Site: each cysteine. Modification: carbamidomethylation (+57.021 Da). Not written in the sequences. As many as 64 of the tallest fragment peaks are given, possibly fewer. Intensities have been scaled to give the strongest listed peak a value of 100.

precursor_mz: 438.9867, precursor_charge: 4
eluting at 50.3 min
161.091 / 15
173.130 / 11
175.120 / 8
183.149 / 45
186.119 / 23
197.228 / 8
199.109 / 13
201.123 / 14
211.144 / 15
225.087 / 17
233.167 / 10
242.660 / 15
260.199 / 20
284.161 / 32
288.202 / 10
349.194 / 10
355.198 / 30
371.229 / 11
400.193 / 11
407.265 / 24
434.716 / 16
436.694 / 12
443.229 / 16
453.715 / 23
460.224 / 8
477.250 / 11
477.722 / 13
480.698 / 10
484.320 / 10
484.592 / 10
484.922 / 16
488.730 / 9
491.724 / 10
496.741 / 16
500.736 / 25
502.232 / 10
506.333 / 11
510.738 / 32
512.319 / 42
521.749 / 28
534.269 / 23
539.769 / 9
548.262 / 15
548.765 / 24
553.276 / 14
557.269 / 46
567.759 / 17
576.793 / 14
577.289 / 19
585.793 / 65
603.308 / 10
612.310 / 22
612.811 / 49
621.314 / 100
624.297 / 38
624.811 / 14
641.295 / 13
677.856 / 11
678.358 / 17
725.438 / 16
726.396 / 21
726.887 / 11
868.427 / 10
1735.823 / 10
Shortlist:
  LSTPIAGLDNINVFLK + a calcium ion in place of two protons (+37.947 Da) (site open) - 90%
Precursor neutral mass: 1751.918 Da
Assigned peaks: a2 at 173.130, b2 at 201.123, y2 at 260.199, b3-H2O at 284.161, y3 at 407.265, y8²⁺ at 500.736, y4 at 506.333, y9-NH3²⁺ at 548.765, y10-H2O²⁺ at 576.793, y10-NH3²⁺ at 577.289, y10²⁺ at 585.793, y11-H2O²⁺ at 612.310, y11-NH3²⁺ at 612.811, y11²⁺ at 621.314, y12²⁺ at 677.856, y12²⁺ isotope at 678.358, y13²⁺ at 726.396

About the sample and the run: Sample source (organism): Homo sapiens. Experimental condition: strain: HEK293T; material: cells; genotype: overexpression of GFP-USF2; treatment: GFP-Trap pull-down (bait GFP-USF2); extract: GFP-Trap eluate. Cleavage enzyme: trypsin. Instrument = Orbitrap Exploris 240; fragmentation = HCD.